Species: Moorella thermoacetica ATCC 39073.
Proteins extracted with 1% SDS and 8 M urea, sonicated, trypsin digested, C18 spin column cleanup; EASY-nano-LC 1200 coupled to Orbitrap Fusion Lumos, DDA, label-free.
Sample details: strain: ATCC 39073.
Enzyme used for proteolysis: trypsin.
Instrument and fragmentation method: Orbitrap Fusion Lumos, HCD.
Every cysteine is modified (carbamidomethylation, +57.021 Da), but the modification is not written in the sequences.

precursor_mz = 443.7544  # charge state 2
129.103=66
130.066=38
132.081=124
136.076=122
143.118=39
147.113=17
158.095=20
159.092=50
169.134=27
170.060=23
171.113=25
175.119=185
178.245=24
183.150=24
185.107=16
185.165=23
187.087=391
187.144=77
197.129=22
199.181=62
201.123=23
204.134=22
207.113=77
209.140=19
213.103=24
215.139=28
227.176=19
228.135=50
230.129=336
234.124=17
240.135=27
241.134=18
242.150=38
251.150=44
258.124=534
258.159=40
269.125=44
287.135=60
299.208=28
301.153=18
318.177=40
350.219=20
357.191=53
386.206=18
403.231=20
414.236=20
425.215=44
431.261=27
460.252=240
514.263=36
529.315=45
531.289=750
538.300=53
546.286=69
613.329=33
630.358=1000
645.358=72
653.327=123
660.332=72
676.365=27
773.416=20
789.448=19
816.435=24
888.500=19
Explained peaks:
- y6, 645.36
- y5, 546.29
- y1-18, 129.10
- y3, 318.18
- b3, 242.15
- y4, 431.26
- y2, 204.13
- y4-17, 414.24
- y3-17, 301.15
- y1, 147.11
Proposed sequence: AGLVDINGK (prob. 0.90)
Modifications: none
Molecular formula: C38H67N11O13
Calculated mass: 885.4920 Da
Explained intensity: 7%
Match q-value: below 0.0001
Measured neutral mass: 885.494 Da
Order not fixed by the main ion series: A1-L3
Apparently also in the isolation window: AWVAGVER/2 at m/z 444.24, with y1 175.12, b2 258.12, b3 357.19, y3 403.23, y4 460.25, y5 531.29, y6 630.36, y7 816.44